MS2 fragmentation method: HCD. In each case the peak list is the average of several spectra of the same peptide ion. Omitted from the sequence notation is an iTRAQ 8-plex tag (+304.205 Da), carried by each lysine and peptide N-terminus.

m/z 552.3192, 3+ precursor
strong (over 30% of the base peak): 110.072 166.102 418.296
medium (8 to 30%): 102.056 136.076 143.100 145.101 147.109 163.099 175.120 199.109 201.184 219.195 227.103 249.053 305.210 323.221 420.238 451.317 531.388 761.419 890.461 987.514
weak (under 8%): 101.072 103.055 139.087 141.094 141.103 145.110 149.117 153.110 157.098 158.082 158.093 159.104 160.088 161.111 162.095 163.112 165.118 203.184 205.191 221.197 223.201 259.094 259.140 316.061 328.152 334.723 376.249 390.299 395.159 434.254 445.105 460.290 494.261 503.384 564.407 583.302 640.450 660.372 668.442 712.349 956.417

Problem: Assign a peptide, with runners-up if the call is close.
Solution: {"LLHPETEAALTR": "99%"}

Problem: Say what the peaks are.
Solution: 110.072 = immonium H, 418.296 = b1+, 531.388 = b2+, 987.514 = y9+, 761.419 = y7+, 199.109 = internal PE-CO, 175.120 = y1+, 227.103 = internal PE, 305.210 = tag ion, 102.056 = immonium E, 890.461 = y8+, 660.372 = y6+, 503.384 = a2+, 390.299 = a1+, 334.723 = b3++, 640.450 = a3+, 494.261 = y9++, 668.442 = b3+, 460.290 = y4+, 259.140 = y2-NH3+, 158.093 = y1-NH3+, 328.152 = internal PET

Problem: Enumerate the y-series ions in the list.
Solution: y1, y4, y6, y7, y8 and y9.

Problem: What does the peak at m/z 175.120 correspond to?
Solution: The annotation at m/z 175.120 is y1+, which stands for the last residue (R), charge 1+.

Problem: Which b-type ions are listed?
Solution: b1, b2 and b3.

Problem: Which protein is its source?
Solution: DNA-binding transcriptional regulator NtrC (glnG, P0AFB8), residues 339 to 350.